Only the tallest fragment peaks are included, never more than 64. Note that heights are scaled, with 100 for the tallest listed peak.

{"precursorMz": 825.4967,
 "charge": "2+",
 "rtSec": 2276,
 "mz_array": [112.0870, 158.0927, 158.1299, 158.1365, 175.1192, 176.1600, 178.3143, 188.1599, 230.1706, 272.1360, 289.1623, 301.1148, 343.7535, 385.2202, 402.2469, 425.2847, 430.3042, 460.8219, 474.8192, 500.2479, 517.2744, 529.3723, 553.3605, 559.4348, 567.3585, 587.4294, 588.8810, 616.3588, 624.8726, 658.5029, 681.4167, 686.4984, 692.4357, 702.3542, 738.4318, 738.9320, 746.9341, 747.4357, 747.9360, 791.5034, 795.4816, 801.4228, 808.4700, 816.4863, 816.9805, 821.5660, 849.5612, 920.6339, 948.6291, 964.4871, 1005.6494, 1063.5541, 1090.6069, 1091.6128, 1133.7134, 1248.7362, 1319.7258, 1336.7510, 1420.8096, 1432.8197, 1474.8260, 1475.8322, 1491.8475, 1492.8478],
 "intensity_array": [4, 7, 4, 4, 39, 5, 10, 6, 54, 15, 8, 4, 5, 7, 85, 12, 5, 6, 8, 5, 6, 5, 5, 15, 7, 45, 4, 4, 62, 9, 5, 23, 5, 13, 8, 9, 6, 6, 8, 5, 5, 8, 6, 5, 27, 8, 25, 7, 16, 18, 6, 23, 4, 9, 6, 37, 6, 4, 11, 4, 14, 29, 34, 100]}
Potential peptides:
* [TMT6plex]-K[TMT6plex]VYVGQDLNR - 0.60
* [TMT6plex]-K[TMT6plex]VYVGQDINR - 0.30
Observed mass: 1648.979 Da
Ions assigned (first sequence): 112.0870 -> R-NH3 immonium, 158.0927 -> y1-NH3, 175.1192 -> y1, 230.1706 -> whole tag, 272.1360 -> y2-NH3, 289.1623 -> y2, 301.1148 -> GQD internal, 385.2202 -> y3-NH3, 402.2469 -> y3, 500.2479 -> y4-NH3, 517.2744 -> y4, 559.4348 -> a1, 567.3585 -> b6 2+, 587.4294 -> b1, 616.3588 -> b7-NH3 2+, 624.8726 -> b7 2+, 658.5029 -> a2, 681.4167 -> b8 2+, 686.4984 -> b2, 702.3542 -> y6, 738.4318 -> b9 2+, 738.9320 -> b9 2+ isotope, 801.4228 -> y7, 816.4863 -> prec-H2O 2+, 816.9805 -> prec-NH3 2+, 821.5660 -> a3, 849.5612 -> b3, 920.6339 -> a4, 948.6291 -> b4, 964.4871 -> y8, 1005.6494 -> b5, 1063.5541 -> y9, 1133.7134 -> b6, 1248.7362 -> b7

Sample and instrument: The sample analysed here came from Arabidopsis thaliana. The digestion used trypsin. How were the spectra acquired? On Orbitrap Fusion Lumos, using HCD.